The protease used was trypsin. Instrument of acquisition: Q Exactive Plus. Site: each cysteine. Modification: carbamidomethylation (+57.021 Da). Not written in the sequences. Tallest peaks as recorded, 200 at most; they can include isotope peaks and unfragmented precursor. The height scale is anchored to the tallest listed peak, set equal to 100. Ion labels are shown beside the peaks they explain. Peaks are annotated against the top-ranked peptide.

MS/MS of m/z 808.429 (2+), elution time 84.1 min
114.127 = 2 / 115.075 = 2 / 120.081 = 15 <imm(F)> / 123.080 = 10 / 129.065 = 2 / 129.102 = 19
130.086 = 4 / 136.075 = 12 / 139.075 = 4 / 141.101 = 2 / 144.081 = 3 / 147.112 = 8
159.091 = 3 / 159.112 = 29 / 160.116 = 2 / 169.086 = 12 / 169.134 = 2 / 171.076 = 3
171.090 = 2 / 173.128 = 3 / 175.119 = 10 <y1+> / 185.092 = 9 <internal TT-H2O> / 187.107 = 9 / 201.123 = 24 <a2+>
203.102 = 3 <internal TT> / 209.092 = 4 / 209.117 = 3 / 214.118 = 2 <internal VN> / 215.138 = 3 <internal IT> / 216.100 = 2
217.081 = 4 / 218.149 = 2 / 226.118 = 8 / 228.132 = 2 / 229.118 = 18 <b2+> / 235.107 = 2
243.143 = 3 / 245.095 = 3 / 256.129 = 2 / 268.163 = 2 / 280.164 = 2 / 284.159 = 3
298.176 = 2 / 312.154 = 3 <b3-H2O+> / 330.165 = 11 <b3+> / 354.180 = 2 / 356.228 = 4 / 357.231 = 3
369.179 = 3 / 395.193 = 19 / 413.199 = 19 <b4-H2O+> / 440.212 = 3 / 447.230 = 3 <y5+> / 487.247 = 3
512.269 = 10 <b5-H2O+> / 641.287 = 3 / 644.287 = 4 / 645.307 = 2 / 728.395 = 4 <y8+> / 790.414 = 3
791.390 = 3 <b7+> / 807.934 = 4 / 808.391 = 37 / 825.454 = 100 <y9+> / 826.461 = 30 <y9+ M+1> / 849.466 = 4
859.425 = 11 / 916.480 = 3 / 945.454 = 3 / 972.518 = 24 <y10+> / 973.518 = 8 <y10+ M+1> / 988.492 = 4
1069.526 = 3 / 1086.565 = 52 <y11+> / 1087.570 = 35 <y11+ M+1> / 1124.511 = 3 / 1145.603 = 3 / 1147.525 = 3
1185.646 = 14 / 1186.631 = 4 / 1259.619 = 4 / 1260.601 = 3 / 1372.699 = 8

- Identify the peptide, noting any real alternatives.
  DITTVNFPPALASGGR
Confidence: very strong, 99%
Runners-up: none

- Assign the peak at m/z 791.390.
  m/z 791.390 is b7+: the first 7 residues (DITTVNF), charge 1+.

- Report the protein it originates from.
  Ig alpha chain C region (P01878), residues 47 to 62 (not unique: other genes encoding it, 2).

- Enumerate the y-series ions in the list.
  y1, y5, y8, y9, y10 and y11.